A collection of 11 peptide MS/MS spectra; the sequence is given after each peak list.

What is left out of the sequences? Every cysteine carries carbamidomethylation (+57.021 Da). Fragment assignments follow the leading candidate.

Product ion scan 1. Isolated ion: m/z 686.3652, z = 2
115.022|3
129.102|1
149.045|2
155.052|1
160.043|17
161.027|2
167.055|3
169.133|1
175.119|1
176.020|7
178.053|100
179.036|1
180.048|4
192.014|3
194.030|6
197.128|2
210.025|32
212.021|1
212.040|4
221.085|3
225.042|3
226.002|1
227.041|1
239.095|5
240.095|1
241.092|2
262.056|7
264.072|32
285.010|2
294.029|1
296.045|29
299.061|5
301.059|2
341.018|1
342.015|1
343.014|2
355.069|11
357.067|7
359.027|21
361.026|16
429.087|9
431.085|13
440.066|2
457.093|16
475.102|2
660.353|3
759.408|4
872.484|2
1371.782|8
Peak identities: 175.119 (y1 +R), 660.353 (y7), 759.408 (y8 +V), 872.484 (y9 +I)
Possible identities:
- TDSPVIVQASAGAR: 0.90

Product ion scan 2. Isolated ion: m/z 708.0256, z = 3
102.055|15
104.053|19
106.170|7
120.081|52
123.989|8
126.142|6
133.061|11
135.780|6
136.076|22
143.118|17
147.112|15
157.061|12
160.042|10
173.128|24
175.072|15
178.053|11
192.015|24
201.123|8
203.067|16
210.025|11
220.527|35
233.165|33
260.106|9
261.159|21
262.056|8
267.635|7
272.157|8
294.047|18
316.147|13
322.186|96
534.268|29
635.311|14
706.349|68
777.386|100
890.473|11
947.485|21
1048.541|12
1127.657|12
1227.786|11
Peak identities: 322.186 (y2 +FR), 534.268 (y4 +PD), 267.635 (y4²⁺), 635.311 (y5 +T), 706.349 (y6 +A), 777.386 (y7 +A), 890.473 (y8 +I), 947.485 (y9 +G), 1048.541 (y10 +T), 261.159 (b2 +FL), 233.165 (a2), 173.128 (internal VT-CO), 201.123 (internal VT), 102.055 (imm(E)), 120.081 (imm(F))
Possible identities:
- FLTGPLGCEVTGIAATPDFR: 0.90

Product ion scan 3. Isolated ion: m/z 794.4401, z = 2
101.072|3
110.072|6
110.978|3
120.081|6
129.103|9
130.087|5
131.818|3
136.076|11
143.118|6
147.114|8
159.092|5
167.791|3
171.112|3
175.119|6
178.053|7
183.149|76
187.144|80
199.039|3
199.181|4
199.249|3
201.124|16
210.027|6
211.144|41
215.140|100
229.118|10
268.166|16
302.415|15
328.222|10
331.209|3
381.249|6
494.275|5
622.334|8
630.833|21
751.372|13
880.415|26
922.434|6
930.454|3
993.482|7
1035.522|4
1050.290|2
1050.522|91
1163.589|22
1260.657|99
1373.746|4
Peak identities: 175.119 (y1 +R), 331.209 (y3 +GV), 494.275 (y4 +Y), 622.334 (y5 +Q), 751.372 (y6 +E), 880.415 (y7 +E), 1050.522 (y9 +GL), 1260.657 (y11 +PI), 630.833 (y11²⁺), 1373.746 (y12 +L), 215.140 (b2 +TL), 328.222 (b3 +L), 187.144 (a2), 143.118 (internal IG-CO), 171.112 (internal IG), 183.149 (internal LP-CO), 211.144 (internal LP), 268.166 (internal PIG), 381.249 (internal LPIG), 101.072 (imm(Q)), 136.076 (imm(Y))
Possible identities:
- TLLPIGLEEQYGVR: 0.99

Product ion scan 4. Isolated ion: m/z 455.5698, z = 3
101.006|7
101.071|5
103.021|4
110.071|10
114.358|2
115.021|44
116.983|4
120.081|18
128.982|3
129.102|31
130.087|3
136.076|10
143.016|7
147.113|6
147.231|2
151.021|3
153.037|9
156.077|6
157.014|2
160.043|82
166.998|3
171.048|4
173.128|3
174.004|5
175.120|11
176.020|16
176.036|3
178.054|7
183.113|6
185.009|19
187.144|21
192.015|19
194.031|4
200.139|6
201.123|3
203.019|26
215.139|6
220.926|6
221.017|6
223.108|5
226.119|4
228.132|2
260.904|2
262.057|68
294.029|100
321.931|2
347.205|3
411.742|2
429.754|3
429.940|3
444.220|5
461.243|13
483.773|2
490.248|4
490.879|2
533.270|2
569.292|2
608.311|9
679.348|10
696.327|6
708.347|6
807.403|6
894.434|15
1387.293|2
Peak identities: 175.120 (y1 +R), 347.205 (y3 +TA), 461.243 (y4 +N), 608.311 (y5 +F), 679.348 (y6 +A), 807.403 (y7 +Q), 894.434 (y8 +S), 569.292 (y10²⁺ +DK), 228.132 (b2 +IN), 444.220 (y4-NH3), 200.139 (a2), 101.071 (imm(Q)), 120.081 (imm(F))
Possible identities:
- INDKSQAFNTAR: 0.90

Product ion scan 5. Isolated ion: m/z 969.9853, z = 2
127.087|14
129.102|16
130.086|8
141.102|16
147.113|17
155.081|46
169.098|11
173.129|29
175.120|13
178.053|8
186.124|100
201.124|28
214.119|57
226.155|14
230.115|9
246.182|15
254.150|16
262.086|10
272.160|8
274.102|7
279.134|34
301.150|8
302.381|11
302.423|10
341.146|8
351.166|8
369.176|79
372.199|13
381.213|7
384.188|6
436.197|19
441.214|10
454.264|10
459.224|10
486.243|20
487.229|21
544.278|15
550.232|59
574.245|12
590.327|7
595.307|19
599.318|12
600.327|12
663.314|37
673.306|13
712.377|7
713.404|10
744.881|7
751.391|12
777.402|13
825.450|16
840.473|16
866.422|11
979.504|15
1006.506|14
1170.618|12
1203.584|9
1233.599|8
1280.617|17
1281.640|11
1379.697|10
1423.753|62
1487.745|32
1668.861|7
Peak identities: 147.113 (y1 +K), 246.182 (y2 +V), 595.307 (y5 +SFD), 751.391 (y7 +GV), 866.422 (y8 +D), 979.504 (y9 +I), 1280.617 (y12 +SDV), 1379.697 (y13 +V), 201.124 (b2 +SI), 272.160 (b3 +A), 129.102 (y1-H2O), 130.086 (y1-NH3), 254.150 (b3-H2O), 173.129 (a2)
Possible identities:
- SIASNSVSDVIDGVSFDVK: 0.99

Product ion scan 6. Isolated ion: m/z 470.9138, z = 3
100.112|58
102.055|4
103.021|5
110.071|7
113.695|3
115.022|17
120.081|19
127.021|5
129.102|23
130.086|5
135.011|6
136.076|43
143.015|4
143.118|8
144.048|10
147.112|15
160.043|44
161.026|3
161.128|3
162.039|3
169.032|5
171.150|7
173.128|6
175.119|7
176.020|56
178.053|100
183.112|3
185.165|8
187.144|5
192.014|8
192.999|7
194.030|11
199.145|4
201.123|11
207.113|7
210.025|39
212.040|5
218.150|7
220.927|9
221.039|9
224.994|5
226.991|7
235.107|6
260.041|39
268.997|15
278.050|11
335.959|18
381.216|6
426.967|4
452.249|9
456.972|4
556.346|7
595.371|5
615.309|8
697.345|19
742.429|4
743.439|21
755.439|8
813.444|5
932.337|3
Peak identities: 147.112 (y1 +K), 218.150 (y2 +A), 381.216 (y3 +Y), 452.249 (y4 +A), 615.309 (y5 +Y), 697.345 (b7), 129.102 (y1-H2O), 130.086 (y1-NH3), 201.123 (y2-NH3), 102.055 (imm(E)), 136.076 (imm(Y))
Possible identities:
- KPELDGGVYAYAK: 0.99

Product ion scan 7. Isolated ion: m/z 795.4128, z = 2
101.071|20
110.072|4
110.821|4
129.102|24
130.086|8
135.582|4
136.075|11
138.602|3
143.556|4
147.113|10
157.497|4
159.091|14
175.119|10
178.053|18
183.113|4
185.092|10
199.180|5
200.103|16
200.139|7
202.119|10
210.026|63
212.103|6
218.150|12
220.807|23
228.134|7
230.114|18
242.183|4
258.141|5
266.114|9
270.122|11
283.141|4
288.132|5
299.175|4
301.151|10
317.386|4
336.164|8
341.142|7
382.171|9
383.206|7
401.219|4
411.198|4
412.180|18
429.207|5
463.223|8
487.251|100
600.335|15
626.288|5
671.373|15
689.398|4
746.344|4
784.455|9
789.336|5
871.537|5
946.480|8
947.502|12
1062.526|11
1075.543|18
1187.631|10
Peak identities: 147.113 (y1 +K), 218.150 (y2 +A), 487.251 (y5 +PGD), 600.335 (y6 +L), 671.373 (y7 +A), 784.455 (y8 +L), 230.114 (b2 +QT), 301.151 (b3 +A), 429.207 (b4 +Q), 129.102 (y1-H2O), 130.086 (y1-NH3), 200.139 (y2-H2O), 212.103 (b2-H2O), 283.141 (b3-H2O), 411.198 (b4-H2O), 412.180 (b4-NH3), 789.336 (b7-NH3), 101.071 (a1), 202.119 (a2), 200.103 (internal AQ), 228.134 (internal QV), 136.075 (imm(Y))
Possible identities:
- QTAQVDYLALPGDAK: 0.99

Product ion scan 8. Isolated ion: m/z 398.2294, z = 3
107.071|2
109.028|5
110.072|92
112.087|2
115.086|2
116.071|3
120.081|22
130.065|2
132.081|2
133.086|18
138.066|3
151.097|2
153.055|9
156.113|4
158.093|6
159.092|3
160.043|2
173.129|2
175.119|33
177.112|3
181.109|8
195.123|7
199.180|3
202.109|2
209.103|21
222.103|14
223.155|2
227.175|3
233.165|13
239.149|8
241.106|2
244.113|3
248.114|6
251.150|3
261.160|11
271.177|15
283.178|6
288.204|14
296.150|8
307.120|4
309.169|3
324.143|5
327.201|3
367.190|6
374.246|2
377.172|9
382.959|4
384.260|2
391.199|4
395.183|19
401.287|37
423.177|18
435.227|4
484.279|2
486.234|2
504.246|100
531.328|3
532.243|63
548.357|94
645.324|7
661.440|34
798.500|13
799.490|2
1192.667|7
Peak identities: 175.119 (y1 +R), 288.204 (y2 +L), 401.287 (y3 +I), 548.357 (y4 +F), 661.440 (y5 +L), 798.500 (y6 +H), 209.103 (b2 +HA), 395.183 (b3 +W), 532.243 (b4 +H), 645.324 (b5 +L), 158.093 (y1-NH3), 271.177 (y2-NH3), 384.260 (y3-NH3), 531.328 (y4-NH3), 484.279 (y7-NH3²⁺), 377.172 (b3-H2O), 181.109 (a2), 367.190 (a3), 504.246 (a4), 199.180 (internal IL-CO), 223.155 (internal HL-CO), 227.175 (internal IL), 233.165 (internal LF-CO), 251.150 (internal HL), 261.160 (internal LF), 296.150 (internal WH-CO), 324.143 (internal WH), 374.246 (internal LFI), 110.072 (imm(H)), 112.087 (imm(R-NH3)), 120.081 (imm(F)), 159.092 (imm(W))
Possible identities:
- HAWHLFILR: 0.99

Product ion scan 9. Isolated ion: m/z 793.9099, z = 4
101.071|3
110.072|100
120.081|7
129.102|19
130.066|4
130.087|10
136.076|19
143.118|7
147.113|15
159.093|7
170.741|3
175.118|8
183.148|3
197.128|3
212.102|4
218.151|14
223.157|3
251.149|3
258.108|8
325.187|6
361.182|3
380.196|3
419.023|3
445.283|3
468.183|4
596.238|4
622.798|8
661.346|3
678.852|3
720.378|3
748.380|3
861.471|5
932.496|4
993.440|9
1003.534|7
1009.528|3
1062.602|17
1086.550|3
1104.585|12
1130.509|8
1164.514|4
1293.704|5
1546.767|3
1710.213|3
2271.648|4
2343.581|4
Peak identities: 147.113 (y1 +K), 218.151 (y2 +A), 445.283 (y4 +NL), 661.346 (y6 +TD), 748.380 (y7 +S), 861.471 (y8 +L), 932.496 (y9 +A), 1003.534 (y10 +A), 1104.585 (y11 +T), 468.183 (b5), 596.238 (b7 +AG), 993.440 (b10 +IFH), 1130.509 (b11 +H), 678.852 (b13²⁺ +LI), 1009.528 (b29³⁺), 129.102 (y1-H2O), 130.087 (y1-NH3), 223.157 (internal HL-CO), 251.149 (internal HL), 110.072 (imm(H)), 120.081 (imm(F)), 136.076 (imm(Y))
Possible identities:
- DGSAHAGIFHHLITLPTYHTAALSTDNLAK: 0.90

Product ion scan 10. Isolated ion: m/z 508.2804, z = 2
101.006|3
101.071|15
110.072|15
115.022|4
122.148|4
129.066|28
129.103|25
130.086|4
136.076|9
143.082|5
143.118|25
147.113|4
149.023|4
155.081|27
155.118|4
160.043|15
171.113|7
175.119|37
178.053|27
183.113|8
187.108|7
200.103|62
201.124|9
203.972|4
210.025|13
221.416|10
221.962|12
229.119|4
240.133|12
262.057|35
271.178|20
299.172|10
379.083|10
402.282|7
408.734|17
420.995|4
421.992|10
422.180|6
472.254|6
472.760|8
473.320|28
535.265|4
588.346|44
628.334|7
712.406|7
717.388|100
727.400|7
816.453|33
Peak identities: 147.113 (y1 +K), 473.320 (y4 +VRA), 588.346 (y5 +D), 717.388 (y6 +E), 816.453 (y7 +V), 408.734 (y7²⁺), 472.760 (y8²⁺ +Q), 200.103 (b2 +AQ), 299.172 (b3 +V), 129.103 (y1-H2O), 130.086 (y1-NH3), 201.124 (y2-NH3), 271.178 (a3), 229.119 (internal VE), 101.071 (imm(Q))
Possible identities:
- AQVEDVRAK: 0.99

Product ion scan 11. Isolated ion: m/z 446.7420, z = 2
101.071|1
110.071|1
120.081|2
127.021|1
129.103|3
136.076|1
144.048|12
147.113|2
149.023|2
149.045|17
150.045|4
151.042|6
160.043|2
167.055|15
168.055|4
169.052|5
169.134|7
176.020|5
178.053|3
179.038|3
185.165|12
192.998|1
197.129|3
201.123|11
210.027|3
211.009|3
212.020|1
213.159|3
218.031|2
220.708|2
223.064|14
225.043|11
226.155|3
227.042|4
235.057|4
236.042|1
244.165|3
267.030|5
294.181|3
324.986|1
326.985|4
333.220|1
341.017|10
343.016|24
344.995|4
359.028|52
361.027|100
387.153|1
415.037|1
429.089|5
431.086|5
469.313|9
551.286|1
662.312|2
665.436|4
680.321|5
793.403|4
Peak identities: 147.113 (y1 +K), 294.181 (y2 +F), 551.286 (y4 +EQ), 680.321 (y5 +E), 793.403 (y6 +L), 213.159 (b2 +VL), 129.103 (y1-H2O), 662.312 (y5-H2O), 185.165 (a2), 101.071 (imm(Q)), 120.081 (imm(F))
Possible identities:
- VLEEQFK: 0.90

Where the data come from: Digestion of the proteins employed trypsin. Instrument = Orbitrap Fusion. Multiply charged fragments may be listed at their singly charged m/z, since the data were charge-deconvoluted.